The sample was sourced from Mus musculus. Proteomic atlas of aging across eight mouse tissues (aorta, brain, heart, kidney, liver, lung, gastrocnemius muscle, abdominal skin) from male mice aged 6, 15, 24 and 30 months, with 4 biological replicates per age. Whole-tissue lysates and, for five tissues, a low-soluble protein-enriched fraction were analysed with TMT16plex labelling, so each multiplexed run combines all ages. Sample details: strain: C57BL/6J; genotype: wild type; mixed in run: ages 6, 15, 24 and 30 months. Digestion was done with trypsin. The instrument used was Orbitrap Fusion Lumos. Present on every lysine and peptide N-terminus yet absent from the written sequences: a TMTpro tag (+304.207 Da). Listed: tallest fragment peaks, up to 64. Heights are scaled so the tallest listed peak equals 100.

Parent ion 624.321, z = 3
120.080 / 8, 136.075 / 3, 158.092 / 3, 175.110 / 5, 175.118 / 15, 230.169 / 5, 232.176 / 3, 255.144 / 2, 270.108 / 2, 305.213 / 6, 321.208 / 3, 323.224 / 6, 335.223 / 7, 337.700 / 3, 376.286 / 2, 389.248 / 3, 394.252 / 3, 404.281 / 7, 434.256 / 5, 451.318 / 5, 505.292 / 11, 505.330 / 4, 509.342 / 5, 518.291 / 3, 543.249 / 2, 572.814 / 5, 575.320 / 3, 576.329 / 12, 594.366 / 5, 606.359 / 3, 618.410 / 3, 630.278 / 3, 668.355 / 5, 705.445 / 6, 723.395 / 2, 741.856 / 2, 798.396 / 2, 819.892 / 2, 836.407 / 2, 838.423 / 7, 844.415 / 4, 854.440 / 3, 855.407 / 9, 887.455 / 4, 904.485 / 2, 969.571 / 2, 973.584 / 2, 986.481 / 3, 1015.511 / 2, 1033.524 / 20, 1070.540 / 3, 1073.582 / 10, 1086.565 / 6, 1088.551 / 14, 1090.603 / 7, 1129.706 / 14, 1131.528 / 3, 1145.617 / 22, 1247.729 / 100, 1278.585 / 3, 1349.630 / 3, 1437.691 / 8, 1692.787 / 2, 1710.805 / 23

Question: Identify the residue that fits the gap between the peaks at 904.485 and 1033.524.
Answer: Gap: 129.039 | Match: glutamate (E) | Residue mass: 129.043

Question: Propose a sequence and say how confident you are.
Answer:
1. EAAFDETERELTR [high, 99%]

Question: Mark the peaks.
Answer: 120.080 -> immonium F, 158.092 -> y1-NH3, 175.118 -> y1, 305.213 -> intact tag, 337.700 -> y5++, 389.248 -> y3, 434.256 -> b1, 505.292 -> b2, 518.291 -> y4, 576.329 -> b3, 723.395 -> b4, 741.856 -> b10++, 798.396 -> b11++, 838.423 -> b5, 887.455 -> y7-NH3, 904.485 -> y7, 1015.511 -> y8-H2O, 1033.524 -> y8, 1131.528 -> y9-NH3, 1278.585 -> y10-NH3, 1349.630 -> y11-NH3, 1437.691 -> y12

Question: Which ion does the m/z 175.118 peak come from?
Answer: Assignment for m/z 175.118: y1, i.e. the last residue (R), charge 1+.

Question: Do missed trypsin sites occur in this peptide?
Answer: It contains 1, located after R9.

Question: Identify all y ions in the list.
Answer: y1, y3, y4, y5, y7, y8 and y12.

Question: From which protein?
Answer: Antiviral innate immune response receptor RIG-I (Rigi, Q6Q899), residues 577 to 589.